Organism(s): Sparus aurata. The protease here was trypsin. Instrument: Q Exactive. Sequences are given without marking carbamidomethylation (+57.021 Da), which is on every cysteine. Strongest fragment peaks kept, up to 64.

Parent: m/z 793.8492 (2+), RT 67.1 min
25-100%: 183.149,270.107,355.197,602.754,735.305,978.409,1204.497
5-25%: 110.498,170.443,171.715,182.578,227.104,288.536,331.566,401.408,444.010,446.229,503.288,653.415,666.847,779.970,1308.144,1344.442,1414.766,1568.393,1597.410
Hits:
* GDPIPEGWGCDAQGK: 90%
Modified residues: only the fixed ones
Elemental formula: C67H99N19O24S
Theoretical neutral mass: 1585.6831 Da
Mass error: +0.5 ppm
Share of listed intensity explained: 44%
Bonds covered: 4 of 14
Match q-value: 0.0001
Taxon: Sparus aurata
Labelled peaks:
m/z 227.104: int(PE)
m/z 270.107: b3
m/z 602.754: y11++
m/z 735.305: y7
m/z 978.409: y9
m/z 1204.497: y11